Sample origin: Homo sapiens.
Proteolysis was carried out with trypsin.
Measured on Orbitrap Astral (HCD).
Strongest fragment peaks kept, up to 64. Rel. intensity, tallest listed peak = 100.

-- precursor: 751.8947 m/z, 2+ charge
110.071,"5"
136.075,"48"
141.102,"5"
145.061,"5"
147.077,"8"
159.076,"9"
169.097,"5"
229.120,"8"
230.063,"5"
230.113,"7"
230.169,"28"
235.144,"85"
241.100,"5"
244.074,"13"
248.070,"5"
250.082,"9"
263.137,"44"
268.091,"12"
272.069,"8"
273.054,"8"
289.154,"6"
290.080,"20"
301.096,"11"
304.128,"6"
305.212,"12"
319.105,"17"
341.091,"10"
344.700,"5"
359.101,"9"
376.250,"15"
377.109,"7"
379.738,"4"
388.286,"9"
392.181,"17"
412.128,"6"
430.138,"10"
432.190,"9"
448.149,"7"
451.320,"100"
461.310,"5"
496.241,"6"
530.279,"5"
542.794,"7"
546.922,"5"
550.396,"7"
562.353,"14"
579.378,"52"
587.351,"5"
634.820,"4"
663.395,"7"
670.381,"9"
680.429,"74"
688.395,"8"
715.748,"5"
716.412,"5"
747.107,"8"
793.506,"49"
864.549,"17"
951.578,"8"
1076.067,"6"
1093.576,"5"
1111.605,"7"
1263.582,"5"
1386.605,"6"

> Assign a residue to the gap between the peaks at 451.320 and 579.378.
The match is glutamine (Q): gap 128.058, residue mass 128.059.

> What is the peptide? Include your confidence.
YVEC(+57.02)SALTQK(+304.21)
Reliability: 0.99

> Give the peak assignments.
136.075 (immonium Y); 159.076 (internal-SA); 229.120 (internal-VE); 230.113 (internal-TQ); 235.144 (a2); 248.070 (internal-C(+57.02)S); 263.137 (b2); 272.069 (internal-EC(+57.02)-H2O); 290.080 (internal-EC(+57.02)); 301.096 (internal-C(+57.02)SA-H2O); 305.212 (intact tag); 319.105 (internal-C(+57.02)SA); 359.101 (internal-EC(+57.02)S-H2O); 377.109 (internal-EC(+57.02)S); 392.181 (b3); 432.190 (internal-C(+57.02)SAL); 448.149 (internal-EC(+57.02)SA); 451.320 (y1); 562.353 (y2-NH3); 579.378 (y2); 663.395 (y3-NH3); 680.429 (y3); 793.506 (y4); 864.549 (y5); 951.578 (y6); 1111.605 (y7)

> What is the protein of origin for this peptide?
Cell division control protein 42 homolog (CDC42, P60953), residues 154 to 163 (shared; other genes: 1).

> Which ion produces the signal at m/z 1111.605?
m/z 1111.605 is y7: the last 7 residues (CSALTQK), charge 1+.

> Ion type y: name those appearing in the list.
y1, y2, y3, y4, y5, y6 and y7.

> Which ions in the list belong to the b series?
b2 and b3.